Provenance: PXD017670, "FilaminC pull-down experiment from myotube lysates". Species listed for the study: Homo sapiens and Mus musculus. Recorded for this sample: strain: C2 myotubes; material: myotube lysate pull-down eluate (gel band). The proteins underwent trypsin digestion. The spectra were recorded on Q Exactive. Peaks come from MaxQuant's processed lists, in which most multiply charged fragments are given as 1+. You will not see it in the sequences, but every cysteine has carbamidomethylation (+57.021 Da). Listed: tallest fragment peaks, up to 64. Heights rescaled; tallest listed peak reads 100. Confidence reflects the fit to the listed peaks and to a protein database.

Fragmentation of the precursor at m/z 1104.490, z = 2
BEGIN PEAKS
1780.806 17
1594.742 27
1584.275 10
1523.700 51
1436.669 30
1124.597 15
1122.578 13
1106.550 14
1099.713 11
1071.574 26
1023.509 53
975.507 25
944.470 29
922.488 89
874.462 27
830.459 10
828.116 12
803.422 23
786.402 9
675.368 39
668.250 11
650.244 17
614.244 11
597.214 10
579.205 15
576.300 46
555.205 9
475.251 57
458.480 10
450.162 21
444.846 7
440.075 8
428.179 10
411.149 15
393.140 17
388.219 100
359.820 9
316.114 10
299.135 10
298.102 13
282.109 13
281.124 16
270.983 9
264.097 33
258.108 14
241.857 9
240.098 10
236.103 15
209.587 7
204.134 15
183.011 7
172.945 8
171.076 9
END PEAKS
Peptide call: [Acetyl]-QQEGEASSQDMTAQVTSPSGK
Chance of being right: 30%
Runners-up: another sequence or form (70%)
Neutral mass: 2206.965 Da
Identified fragments: 171.076 b1, 204.134 y2, 240.098 QE-18 internal, 258.108 QE internal, 281.124 b2-18, 282.109 b2-17, 298.102 EGE-18 internal, 299.135 b2, 316.114 EGE internal, 388.219 y4, 411.149 b3-17, 428.179 b3, 475.251 y5, 576.300 y6, 597.214 b5-17, 614.244 b5, 668.250 b6-17, 675.368 y7, 786.402 y8-17, 803.422 y8, 874.462 y9, 975.507 y10, 1106.550 y11, 1436.669 y14, 1523.700 y15, 1594.742 y16, 1780.806 y18